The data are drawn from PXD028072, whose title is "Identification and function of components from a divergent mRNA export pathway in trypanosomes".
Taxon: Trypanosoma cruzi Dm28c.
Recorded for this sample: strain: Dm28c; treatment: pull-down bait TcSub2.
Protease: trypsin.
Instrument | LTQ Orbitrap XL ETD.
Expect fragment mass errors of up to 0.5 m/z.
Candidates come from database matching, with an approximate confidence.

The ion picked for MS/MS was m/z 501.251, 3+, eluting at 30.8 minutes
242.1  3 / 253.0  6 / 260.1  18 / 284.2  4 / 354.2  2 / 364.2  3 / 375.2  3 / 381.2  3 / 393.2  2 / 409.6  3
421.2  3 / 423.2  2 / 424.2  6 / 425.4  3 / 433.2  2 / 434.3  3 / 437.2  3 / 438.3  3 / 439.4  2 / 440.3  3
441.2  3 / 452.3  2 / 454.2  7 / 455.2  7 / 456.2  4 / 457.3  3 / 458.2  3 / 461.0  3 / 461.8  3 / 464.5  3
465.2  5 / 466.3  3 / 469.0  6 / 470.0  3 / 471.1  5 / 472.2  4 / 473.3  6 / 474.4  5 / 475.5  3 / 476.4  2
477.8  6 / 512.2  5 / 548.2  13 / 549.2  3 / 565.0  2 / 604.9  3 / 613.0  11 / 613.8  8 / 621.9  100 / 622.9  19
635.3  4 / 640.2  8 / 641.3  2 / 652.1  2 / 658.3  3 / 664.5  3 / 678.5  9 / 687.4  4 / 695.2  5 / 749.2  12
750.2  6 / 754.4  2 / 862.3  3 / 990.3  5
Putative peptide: RFEDSNIQHDIK (0.99)
Molecular formula: C64H100N20O22
Bond coverage: 8 of 11
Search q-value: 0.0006
Residues whose order the peaks leave open: R1-E3, H9-D10
Annotation: 242.1: y2-18 | 260.1: y2 | 433.2: b3 | 434.3: y7^2 | 512.2: y4 | 548.2: b4 | 549.2: b4+i | 613.0: b10-18^2 | 621.9: b10^2 | 635.3: b5 | 640.2: y5 | 641.3: y5+i | 678.5: b11^2 | 749.2: b6 | 750.2: b6+i | 862.3: b7 | 990.3: b8